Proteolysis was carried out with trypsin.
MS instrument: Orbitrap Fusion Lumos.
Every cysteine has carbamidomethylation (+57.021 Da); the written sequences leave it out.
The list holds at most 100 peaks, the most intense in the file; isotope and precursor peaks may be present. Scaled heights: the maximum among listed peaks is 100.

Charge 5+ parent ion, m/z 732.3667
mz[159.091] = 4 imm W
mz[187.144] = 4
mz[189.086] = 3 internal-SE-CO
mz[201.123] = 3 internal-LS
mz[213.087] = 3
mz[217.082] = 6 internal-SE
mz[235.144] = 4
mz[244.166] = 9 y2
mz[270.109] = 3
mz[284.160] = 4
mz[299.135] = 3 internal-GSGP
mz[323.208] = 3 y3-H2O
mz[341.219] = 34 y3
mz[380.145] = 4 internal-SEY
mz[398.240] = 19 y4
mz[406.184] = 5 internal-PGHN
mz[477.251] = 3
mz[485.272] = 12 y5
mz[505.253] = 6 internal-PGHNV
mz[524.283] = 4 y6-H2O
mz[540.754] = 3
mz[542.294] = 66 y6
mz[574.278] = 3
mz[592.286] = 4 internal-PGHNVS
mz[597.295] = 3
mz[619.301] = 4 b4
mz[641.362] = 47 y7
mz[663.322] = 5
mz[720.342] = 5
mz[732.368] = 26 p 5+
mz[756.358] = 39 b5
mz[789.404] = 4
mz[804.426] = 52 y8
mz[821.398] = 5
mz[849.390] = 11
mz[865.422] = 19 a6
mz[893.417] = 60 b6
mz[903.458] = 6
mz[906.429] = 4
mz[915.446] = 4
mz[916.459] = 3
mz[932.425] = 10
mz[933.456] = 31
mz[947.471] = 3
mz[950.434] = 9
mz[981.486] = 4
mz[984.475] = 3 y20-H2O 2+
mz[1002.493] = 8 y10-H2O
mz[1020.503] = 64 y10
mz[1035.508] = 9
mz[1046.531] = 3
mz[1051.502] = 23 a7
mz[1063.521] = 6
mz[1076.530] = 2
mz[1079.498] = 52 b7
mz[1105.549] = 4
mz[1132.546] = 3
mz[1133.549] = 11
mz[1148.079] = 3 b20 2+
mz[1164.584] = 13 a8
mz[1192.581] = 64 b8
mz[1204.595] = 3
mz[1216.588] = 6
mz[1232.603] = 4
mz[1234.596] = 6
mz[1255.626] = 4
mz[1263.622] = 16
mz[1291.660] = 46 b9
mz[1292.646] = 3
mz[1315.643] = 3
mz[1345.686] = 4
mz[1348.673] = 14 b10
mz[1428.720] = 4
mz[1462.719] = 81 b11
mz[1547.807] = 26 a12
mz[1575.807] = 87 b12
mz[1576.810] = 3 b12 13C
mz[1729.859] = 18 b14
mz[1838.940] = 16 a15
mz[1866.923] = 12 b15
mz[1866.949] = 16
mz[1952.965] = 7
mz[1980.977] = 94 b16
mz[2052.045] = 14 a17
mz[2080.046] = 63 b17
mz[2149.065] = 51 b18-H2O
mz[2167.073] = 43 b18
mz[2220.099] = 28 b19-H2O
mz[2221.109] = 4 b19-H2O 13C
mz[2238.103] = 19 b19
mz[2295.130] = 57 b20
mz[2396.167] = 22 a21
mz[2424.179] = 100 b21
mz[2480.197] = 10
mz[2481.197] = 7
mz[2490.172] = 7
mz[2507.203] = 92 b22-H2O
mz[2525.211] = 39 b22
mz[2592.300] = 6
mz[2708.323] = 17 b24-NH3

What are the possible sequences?
FREWHHWLVGNIPGHNVSAGETLSEYVGSGPPK
Estimated confidence: firm

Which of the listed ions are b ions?
b4, b5, b6, b7, b8, b9, b10, b11, b12, b14, b15, b16, b17, b18, b19, b20, b21 and b22.

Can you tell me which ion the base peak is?
The peak at m/z 2424.179 belongs to b21, i.e. the first 21 residues (FREWHHWLVGNIPGHNVSAGE), charge 1+.